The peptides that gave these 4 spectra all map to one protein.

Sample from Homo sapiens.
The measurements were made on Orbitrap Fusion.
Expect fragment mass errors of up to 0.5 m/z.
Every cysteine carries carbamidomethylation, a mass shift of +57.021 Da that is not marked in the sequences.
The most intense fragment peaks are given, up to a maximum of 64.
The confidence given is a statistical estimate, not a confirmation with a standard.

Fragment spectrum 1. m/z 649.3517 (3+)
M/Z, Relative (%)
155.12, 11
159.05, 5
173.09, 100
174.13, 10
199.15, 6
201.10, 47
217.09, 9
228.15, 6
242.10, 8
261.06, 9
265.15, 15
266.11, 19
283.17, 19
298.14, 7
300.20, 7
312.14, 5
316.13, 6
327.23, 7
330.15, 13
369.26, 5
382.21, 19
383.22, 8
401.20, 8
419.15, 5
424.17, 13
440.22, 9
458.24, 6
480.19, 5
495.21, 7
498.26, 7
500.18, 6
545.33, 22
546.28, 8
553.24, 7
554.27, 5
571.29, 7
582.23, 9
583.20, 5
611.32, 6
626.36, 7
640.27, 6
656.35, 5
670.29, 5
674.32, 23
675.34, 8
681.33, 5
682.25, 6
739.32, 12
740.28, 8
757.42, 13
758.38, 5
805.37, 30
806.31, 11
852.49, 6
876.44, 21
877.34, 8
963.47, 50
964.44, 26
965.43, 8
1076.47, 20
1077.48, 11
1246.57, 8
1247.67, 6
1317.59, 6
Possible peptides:
* SIVSELAGLLSAMEYVQK[+8.0142] [very strong]
Assignments:
  173.09 a2
  963.47 y8
  201.10 b2
  805.37 y6
  964.44 y8 isotope
  674.32 y5
  545.33 y4
  876.44 y7
  1076.47 y9
  382.21 y3
  266.11 y2-NH3
  283.17 y2
  265.15 y2-H2O
  757.42 b8
  739.32 b8-H2O
  806.31 y6 isotope
  1077.48 y9 isotope
  155.12 y1
  675.34 y5 isotope
  1246.57 y11
  877.34 y7 isotope
  546.28 y4 isotope
  498.26 b5-H2O
  300.20 b3
  571.29 b12 2+
  611.32 b6-H2O
  1317.59 y12
  852.49 b9-H2O
  1247.67 y11 isotope
  656.35 y5-H2O
  369.26 b4-H2O
  758.38 b8 isotope

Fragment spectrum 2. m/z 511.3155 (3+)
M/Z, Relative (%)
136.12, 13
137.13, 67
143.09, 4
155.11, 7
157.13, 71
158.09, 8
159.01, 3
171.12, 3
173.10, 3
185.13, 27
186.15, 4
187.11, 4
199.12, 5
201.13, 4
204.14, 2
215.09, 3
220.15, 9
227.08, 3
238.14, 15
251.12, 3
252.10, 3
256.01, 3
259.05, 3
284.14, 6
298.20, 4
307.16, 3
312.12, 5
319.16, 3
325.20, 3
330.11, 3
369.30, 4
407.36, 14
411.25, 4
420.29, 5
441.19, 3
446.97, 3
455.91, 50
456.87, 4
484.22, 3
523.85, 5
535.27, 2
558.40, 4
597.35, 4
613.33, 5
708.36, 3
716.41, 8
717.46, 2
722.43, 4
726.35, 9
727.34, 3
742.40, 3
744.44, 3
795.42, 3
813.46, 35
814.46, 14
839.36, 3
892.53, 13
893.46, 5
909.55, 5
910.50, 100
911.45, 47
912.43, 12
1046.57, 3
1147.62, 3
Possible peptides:
* AILSTK[+8.0142]PPGTFLLR[+10.0083] [very strong]
Assignments:
  910.50 y8
  157.13 a2
  455.91 y8 2+
  911.45 y8 isotope
  813.46 y7
  185.13 y1 or b2
  814.46 y7 isotope
  407.36 y7 2+
  892.53 y8-H2O
  716.41 y6
  523.85 y9 2+
  411.25 y3
  558.40 y4
  1046.57 y9
  795.42 y7-H2O
  1147.62 y10
  717.46 y6 isotope

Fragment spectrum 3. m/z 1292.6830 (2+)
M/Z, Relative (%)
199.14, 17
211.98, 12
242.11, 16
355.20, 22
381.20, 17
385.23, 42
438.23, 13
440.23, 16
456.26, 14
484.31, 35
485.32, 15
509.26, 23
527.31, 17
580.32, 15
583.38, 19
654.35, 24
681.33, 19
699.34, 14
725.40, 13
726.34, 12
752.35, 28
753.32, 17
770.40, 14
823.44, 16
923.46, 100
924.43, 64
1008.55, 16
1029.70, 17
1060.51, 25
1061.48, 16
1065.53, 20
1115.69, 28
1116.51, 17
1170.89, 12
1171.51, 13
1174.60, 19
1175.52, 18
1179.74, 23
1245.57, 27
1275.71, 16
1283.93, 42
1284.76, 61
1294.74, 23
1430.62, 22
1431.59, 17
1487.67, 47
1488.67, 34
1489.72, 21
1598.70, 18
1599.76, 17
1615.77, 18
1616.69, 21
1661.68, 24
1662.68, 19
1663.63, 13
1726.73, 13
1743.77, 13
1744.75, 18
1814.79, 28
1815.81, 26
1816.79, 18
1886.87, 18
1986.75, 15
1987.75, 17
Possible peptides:
* LLQTAATAAQQGGQANHPTAAVVTEK[+8.0142] [very strong]
Assignments:
  923.46 y9
  924.43 y9 isotope
  1487.67 y15
  1283.93 precursor-H2O 2+
  385.23 y3
  484.31 y4
  1488.67 y15 isotope
  752.35 b8-H2O
  1115.69 y23 2+
  1814.79 y18
  1245.57 y12
  1815.81 y18 isotope
  1060.51 y10
  1661.68 b17
  654.35 y6
  509.26 b5-H2O
  1179.74 y24 2+
  1430.62 y14
  355.20 b3
  1616.69 y16 isotope
  1662.68 b17 isotope
  583.38 y5
  681.33 b7-H2O
  1174.60 y11
  1615.77 y16
  1598.70 y16-NH3
  199.14 a2
  1029.70 y21 2+
  1599.76 y16-NH3 isotope
  527.31 b5
  1431.59 y14 isotope
  1061.48 y10 isotope
  823.44 b9-H2O
  580.32 b6-H2O
  485.32 y4 isotope
  699.34 b7
  456.26 b4
  770.40 b8
  1726.73 y17-NH3
  725.40 y7
  438.23 b4-H2O
  1743.77 y17

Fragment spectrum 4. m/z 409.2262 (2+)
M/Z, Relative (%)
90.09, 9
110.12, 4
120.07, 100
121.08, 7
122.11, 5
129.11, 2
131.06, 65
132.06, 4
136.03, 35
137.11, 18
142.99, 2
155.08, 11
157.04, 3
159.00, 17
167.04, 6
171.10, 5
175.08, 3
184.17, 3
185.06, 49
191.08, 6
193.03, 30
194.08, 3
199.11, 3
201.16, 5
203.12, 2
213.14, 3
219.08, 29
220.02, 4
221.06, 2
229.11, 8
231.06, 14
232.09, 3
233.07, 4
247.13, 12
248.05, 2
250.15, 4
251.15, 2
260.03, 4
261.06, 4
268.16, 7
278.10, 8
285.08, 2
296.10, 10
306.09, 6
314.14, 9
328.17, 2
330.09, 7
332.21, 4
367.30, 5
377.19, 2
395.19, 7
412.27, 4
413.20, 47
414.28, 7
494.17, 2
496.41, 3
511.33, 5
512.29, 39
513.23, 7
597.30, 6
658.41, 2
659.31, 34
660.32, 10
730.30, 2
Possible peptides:
* SAFVVER[+10.0083] [very strong]
Assignments:
  120.07 Imm-F
  131.06 a2
  185.06 y1
  413.20 y3
  512.29 y4
  659.31 y5
  159.00 b2
  660.32 y5 isotope
  296.10 y2-H2O
  314.14 y2
  278.10 a3
  395.19 y3-H2O
  513.23 y4 isotope
  414.28 y3 isotope
  167.04 y1-H2O
  306.09 b3
  377.19 a4
  494.17 y4-H2O
  730.30 y6

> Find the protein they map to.
Signal transducer and activator of transcription 3 (STAT3, P40763).

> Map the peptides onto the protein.
LLQTAATAAQQGGQANHPTAAVVTEK (115-140), SIVSELAGLLSAMEYVQK (216-233), SAFVVER (319-325), AILSTKPPGTFLLR (596-609).

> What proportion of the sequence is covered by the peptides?
Of 770 residues, they cover 65 (8%).